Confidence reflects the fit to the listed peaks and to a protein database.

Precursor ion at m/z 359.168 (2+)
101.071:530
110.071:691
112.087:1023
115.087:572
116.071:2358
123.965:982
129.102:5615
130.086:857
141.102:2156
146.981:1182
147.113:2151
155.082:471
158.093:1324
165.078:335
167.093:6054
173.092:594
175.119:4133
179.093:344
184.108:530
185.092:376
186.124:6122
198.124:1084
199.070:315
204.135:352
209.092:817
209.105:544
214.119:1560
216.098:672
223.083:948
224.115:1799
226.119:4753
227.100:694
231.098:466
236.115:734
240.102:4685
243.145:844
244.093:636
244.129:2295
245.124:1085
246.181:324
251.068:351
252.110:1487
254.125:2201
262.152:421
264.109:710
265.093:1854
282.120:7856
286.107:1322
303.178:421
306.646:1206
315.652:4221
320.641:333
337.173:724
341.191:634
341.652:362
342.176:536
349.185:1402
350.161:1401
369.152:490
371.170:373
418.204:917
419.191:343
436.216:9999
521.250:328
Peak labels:
ion	m/z
y(2)	262.152
y(3)	349.185
y(4)	436.216
b(3)	282.120
b(4)	369.152
b(6)++	306.646
y(2)-NH3	245.124
y(4)-H2O	418.204
y(4)-NH3	419.191
b(3)-H2O	264.109
a(2)	167.093
a(3)	254.125
prec-H2O++	350.161
imm H	110.071
imm R-NH3	112.087
Proposed sequence: HGSSSRS
Assignment confidence: 75%
Measured neutral mass: 716.321 Da

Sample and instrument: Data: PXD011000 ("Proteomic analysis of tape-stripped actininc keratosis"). Sampled organism(s): Homo sapiens. Recorded for this sample: material: skin stratum corneum (tape strip); clinical group: actinic keratosis lesion. For digestion, trypsin was used. MS/MS on Q Exactive, fragmentation by HCD.